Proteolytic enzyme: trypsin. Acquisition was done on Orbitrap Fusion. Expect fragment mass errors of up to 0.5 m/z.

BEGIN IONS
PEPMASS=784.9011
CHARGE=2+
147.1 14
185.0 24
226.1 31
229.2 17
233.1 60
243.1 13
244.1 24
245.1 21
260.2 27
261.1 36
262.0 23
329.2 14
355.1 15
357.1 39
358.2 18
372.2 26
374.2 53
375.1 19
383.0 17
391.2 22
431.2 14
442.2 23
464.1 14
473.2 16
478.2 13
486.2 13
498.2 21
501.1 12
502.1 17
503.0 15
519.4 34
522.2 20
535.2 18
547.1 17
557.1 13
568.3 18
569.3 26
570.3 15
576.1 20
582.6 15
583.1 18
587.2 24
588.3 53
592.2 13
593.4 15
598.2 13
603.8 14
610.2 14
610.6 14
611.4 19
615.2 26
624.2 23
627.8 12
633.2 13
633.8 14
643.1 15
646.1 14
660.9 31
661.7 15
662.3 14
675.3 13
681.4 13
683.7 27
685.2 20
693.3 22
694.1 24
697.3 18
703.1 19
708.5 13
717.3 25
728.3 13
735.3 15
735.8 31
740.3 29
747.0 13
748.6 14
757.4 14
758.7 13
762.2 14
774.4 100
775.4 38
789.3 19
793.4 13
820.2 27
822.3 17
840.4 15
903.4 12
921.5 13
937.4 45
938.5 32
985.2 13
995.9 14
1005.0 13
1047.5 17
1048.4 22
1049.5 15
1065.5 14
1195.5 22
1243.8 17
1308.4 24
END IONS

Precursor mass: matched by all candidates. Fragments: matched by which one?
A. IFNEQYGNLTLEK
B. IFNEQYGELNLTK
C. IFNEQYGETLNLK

The answer is C.

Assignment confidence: secure, 99%
Interpreted peaks: 147.1 -> y1, 233.1 -> a2, 243.1 -> b2-H2O or y2-NH3, 260.2 -> y2, 261.1 -> b2, 357.1 -> b3-H2O, 374.2 -> y3, 375.1 -> b3, 486.2 -> b4-H2O, 588.3 -> y5, 615.2 -> b5-NH3, 717.3 -> y6, 728.3 -> y12^2+, 757.4 -> y7-NH3, 774.4 -> y7, 775.4 -> y7 13C, 937.4 -> y8, 938.5 -> y8 13C, 1047.5 -> y9-H2O, 1065.5 -> y9, 1195.5 -> b10